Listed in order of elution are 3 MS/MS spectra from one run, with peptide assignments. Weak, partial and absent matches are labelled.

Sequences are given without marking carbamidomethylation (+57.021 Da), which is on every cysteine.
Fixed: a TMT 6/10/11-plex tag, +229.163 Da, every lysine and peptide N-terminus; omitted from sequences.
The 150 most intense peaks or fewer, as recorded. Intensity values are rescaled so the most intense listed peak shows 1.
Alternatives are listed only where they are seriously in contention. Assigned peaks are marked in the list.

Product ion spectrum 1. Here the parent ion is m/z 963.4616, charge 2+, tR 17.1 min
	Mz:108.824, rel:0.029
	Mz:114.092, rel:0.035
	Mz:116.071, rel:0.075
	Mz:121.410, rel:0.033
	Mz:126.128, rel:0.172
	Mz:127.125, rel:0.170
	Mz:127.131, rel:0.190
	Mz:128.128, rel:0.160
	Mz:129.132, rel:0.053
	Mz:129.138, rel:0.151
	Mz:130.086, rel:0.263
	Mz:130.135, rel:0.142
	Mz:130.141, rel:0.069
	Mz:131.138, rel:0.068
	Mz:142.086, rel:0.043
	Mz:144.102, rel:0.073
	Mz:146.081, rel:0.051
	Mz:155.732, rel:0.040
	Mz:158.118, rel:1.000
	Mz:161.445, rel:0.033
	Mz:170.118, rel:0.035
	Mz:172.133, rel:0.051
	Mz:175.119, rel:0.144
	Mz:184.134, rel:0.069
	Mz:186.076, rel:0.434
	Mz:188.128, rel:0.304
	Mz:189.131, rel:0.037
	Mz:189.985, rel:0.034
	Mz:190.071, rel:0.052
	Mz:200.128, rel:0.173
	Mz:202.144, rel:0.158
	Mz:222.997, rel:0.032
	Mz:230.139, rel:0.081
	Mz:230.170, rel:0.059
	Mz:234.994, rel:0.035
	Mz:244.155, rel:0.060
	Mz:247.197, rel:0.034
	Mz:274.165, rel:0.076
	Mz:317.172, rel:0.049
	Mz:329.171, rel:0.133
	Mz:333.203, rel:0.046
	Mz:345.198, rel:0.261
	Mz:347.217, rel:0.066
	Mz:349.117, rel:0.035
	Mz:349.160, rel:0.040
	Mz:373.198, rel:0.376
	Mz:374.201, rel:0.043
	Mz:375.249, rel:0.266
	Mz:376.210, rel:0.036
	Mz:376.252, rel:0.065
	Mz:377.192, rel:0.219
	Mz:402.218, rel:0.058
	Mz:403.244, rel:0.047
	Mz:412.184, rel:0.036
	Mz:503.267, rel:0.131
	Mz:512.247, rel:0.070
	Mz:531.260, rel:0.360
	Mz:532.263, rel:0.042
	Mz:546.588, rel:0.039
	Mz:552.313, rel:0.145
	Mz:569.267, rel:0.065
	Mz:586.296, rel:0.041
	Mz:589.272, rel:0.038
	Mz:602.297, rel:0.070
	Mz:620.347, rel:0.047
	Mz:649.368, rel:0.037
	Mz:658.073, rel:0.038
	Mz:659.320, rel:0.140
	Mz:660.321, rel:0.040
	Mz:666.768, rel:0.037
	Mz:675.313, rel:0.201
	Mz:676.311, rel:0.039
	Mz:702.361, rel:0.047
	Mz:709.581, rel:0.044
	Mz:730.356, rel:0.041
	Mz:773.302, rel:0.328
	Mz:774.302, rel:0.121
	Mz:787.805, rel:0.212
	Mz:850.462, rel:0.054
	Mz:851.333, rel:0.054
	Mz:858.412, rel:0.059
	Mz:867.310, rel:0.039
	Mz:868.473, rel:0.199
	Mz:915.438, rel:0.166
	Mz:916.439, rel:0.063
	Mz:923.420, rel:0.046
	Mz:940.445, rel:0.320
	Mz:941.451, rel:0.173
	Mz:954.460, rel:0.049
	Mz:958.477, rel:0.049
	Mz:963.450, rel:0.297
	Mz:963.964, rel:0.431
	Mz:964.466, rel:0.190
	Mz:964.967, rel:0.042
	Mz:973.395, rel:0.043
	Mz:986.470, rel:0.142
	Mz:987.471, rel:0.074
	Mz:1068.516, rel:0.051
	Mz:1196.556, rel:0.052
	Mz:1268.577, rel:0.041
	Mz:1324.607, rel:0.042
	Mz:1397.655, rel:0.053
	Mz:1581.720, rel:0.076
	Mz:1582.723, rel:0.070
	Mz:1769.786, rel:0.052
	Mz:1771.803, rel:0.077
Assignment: no confident match

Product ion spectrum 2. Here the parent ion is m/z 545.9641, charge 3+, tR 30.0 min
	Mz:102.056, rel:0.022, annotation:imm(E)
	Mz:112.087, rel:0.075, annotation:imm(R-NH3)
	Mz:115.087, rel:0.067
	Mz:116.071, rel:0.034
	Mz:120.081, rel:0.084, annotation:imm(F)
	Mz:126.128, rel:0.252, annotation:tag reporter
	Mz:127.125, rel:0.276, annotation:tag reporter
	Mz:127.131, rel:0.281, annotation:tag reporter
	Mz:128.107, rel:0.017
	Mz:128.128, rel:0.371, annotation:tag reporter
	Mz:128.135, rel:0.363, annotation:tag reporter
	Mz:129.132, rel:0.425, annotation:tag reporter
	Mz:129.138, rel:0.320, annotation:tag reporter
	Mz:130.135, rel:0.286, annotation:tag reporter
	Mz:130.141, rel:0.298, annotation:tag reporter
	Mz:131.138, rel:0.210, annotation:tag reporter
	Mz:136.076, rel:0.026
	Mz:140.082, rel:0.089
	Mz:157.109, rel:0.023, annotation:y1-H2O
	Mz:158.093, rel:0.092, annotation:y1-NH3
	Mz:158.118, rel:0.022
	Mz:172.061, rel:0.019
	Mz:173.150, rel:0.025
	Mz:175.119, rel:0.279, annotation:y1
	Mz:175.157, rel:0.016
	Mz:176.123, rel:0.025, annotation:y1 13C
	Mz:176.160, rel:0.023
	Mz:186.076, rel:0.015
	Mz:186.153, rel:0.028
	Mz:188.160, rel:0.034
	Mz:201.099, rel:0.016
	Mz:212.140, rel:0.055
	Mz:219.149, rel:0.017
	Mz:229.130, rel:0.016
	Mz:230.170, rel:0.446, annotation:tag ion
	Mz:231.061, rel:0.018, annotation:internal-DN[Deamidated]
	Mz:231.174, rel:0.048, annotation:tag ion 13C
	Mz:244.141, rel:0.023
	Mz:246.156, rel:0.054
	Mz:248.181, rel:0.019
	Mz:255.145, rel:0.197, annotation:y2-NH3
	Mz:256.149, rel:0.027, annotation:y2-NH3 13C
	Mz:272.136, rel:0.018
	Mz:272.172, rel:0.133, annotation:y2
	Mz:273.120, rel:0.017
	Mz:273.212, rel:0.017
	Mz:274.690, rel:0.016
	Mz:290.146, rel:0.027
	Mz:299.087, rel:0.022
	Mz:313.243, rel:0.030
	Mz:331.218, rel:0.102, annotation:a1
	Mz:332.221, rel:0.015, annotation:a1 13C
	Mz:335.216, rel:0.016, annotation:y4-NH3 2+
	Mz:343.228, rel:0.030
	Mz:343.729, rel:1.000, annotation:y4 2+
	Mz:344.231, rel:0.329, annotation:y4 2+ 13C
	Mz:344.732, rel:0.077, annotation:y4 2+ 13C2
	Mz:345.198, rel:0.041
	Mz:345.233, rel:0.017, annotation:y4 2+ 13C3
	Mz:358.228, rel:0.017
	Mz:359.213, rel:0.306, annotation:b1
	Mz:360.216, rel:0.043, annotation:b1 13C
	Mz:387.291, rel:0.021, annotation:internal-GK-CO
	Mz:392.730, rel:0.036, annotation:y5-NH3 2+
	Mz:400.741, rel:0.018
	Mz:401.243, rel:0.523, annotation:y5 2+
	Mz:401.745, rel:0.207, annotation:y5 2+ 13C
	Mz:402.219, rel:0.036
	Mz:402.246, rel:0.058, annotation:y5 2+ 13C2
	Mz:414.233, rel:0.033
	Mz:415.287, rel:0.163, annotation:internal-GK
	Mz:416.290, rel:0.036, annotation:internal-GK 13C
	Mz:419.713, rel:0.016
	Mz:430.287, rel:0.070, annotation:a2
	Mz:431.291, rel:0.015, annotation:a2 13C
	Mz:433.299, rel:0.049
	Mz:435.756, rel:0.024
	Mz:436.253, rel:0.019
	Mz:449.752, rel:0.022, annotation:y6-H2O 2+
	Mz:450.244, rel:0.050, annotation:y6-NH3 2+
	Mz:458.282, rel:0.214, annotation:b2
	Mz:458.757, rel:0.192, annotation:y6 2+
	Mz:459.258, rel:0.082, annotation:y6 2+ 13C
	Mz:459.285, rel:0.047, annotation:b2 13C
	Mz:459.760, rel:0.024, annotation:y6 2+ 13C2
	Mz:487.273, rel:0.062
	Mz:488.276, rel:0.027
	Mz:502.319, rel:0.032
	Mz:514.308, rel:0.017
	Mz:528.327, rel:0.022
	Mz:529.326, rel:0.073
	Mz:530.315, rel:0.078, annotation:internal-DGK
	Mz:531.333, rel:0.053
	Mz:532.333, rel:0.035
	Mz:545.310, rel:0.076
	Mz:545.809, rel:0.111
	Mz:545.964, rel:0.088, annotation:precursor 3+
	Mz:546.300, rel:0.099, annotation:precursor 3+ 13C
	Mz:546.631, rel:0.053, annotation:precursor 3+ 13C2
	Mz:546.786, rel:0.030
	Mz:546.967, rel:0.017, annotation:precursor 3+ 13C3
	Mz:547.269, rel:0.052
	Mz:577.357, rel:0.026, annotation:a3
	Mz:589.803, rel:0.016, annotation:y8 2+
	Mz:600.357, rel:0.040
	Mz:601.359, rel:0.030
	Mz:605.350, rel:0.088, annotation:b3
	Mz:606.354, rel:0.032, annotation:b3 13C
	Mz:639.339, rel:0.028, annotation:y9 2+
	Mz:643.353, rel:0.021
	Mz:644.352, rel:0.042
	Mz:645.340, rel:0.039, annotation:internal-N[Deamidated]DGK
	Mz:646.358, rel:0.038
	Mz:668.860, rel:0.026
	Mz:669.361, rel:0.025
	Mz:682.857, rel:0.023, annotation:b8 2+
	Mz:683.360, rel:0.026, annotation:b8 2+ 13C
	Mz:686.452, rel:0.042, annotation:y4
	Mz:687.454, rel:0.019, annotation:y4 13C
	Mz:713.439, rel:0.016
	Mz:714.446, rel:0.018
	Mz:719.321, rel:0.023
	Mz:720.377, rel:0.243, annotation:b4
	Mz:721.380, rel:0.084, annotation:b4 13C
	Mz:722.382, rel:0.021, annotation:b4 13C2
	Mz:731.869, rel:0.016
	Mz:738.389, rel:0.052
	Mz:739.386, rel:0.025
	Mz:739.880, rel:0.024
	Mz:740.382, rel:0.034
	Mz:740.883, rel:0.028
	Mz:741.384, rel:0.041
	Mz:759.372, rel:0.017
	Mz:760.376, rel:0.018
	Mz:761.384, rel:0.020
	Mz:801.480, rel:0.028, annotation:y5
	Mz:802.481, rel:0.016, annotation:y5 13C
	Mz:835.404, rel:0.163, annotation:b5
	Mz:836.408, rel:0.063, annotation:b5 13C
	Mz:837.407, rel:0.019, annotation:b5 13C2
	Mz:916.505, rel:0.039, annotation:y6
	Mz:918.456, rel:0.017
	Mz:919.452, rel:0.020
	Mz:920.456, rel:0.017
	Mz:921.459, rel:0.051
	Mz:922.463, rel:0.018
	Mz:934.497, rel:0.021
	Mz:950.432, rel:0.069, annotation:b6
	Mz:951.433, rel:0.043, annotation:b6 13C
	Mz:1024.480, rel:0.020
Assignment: EVFDN[Deamidated]DGKPR - very high, 99%
Formula: C66[13C]8H116N16[15N]2O23; Protein: Protein phosphatase 3 catalytic subunit alpha (Ppp3ca, P63328)

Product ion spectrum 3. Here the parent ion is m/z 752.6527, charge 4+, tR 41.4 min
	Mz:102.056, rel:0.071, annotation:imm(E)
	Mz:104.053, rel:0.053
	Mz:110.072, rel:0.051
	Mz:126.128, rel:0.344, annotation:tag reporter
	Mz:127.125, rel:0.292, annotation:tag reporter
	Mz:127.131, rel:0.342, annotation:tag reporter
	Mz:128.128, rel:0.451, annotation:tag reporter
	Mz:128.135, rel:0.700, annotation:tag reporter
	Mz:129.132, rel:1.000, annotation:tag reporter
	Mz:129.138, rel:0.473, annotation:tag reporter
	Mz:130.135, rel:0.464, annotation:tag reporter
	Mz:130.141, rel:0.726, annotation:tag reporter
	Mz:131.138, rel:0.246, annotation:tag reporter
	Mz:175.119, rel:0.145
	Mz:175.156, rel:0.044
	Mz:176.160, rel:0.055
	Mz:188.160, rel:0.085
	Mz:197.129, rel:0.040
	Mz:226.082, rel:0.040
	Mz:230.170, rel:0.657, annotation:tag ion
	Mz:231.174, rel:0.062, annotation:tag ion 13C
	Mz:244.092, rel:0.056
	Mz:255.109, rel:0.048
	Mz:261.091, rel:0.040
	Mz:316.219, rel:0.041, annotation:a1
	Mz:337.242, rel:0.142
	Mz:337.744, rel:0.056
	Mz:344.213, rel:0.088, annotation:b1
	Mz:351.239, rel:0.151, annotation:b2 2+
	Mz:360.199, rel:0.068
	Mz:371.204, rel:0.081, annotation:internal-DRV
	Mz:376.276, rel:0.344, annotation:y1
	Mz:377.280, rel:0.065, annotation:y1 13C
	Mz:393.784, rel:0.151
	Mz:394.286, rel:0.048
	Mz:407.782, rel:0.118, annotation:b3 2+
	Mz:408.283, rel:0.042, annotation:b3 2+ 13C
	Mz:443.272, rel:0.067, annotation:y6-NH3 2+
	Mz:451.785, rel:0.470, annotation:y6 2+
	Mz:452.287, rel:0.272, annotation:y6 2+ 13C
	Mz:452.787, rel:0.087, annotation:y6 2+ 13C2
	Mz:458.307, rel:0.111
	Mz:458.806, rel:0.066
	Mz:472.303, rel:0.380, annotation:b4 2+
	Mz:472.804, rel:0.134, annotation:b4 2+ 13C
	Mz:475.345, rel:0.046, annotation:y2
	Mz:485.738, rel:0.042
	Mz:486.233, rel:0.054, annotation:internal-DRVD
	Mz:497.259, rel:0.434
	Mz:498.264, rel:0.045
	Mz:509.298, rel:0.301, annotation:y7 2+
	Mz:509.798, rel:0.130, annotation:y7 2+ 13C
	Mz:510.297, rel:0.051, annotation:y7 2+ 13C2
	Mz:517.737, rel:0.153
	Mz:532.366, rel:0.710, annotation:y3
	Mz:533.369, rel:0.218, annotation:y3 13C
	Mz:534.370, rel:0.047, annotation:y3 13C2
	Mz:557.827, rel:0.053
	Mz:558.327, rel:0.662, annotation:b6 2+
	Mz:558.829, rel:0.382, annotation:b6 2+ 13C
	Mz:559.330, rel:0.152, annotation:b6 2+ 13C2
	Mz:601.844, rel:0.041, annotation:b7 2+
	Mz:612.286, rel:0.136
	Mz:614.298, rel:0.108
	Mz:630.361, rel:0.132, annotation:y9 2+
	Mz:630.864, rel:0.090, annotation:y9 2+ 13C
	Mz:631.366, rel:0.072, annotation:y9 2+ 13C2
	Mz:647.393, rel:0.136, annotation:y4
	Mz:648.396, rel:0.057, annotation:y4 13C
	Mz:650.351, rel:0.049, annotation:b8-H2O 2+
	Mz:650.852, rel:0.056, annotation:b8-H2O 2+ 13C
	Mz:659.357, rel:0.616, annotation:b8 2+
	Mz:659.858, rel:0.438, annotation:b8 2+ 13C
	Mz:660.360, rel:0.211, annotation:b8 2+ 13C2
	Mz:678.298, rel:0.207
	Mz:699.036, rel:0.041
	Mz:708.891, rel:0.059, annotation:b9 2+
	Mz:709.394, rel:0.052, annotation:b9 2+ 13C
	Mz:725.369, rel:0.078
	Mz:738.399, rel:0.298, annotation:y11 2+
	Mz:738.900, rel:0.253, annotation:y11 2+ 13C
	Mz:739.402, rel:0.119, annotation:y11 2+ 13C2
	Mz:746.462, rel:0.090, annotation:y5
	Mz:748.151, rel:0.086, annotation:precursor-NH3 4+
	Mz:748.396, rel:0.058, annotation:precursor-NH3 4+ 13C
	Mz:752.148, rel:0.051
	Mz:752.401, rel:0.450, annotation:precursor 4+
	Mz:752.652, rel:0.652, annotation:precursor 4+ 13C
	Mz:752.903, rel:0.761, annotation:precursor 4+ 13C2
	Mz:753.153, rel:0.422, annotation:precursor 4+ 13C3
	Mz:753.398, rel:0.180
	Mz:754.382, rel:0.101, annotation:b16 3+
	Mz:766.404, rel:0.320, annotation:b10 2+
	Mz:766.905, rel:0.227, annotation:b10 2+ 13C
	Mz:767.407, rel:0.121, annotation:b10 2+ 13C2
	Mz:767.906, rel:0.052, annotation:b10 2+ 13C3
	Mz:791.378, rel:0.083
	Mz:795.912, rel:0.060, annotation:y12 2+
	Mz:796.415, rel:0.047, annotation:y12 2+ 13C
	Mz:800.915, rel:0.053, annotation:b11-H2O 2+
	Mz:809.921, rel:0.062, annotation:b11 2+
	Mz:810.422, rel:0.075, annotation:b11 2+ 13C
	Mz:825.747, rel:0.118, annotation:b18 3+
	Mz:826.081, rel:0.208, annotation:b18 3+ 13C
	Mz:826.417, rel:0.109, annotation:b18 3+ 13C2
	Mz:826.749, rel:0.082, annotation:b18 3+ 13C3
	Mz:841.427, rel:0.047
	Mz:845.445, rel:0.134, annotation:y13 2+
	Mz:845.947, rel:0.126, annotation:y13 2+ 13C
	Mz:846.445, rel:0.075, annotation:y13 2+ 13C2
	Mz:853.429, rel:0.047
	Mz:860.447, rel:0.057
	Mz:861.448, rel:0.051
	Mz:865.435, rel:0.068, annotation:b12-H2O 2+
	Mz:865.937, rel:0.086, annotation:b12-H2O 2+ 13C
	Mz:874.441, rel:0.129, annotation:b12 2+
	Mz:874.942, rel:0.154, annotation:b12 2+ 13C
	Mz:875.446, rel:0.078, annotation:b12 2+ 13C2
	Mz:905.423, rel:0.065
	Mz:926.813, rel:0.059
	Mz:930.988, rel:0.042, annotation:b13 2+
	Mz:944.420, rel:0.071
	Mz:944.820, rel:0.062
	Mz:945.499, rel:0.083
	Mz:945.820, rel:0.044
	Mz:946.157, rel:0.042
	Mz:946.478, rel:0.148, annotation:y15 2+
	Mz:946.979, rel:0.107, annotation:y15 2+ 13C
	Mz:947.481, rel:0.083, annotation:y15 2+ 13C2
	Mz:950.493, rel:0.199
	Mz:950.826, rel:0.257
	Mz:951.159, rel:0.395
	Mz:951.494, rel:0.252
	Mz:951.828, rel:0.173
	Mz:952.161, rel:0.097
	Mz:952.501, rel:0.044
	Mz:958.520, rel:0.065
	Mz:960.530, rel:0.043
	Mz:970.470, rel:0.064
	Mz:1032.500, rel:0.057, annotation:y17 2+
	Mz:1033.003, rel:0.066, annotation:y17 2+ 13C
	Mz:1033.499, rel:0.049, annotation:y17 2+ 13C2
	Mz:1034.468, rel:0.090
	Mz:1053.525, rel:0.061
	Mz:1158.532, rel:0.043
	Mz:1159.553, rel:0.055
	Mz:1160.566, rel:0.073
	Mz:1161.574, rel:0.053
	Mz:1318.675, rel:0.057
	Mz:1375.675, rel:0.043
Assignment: NKLEGDSDVDSELEDRVDGVK isolated at M+1 - very high, 99%
Formula: C118[13C]12H215N30[15N]3O47; Protein: Unconventional myosin-XVIIIa (Myo18a, Q9JMH9)

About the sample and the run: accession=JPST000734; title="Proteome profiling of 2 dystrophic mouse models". Source organism: Mus musculus. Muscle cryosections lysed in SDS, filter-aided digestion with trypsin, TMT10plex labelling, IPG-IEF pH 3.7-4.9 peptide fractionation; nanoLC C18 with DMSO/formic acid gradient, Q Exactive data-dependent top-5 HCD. Protease for the digest: trypsin. Which instrument and fragmentation? Q Exactive and HCD.